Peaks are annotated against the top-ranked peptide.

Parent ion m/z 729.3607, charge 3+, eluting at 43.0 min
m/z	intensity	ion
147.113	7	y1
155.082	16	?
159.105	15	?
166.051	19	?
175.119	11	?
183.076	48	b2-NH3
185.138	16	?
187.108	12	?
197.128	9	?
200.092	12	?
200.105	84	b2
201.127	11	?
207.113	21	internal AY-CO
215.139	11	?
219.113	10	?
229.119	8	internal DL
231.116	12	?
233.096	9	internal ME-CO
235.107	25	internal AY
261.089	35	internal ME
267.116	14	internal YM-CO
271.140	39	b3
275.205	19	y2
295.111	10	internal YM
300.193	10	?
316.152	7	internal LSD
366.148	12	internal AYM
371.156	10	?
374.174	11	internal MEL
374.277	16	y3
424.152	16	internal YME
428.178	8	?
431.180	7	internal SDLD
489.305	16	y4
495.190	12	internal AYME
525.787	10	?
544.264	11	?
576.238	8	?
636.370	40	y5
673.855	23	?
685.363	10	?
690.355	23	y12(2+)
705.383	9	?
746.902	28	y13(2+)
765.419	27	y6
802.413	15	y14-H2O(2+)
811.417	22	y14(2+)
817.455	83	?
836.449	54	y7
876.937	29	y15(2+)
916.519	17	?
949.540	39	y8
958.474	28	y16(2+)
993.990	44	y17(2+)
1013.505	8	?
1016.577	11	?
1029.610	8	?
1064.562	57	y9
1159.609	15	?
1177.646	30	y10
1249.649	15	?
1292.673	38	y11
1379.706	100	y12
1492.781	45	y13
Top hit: AQAYMELSDLDLAEFDVKK
Posterior probability: 99%
Chemical formula: C97H152N22O33S
Precursor mass error: -0.5 ppm
Matched intensity: 72%
Backbone bonds with an ion: 17 of 18
Measured neutral mass: 2185.060 Da

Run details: Sample: Arabidopsis thaliana. The sample: strain: PSB-D; material: cell suspension culture. Peptides were produced with trypsin as the protease. What were the spectra measured on? Q Exactive.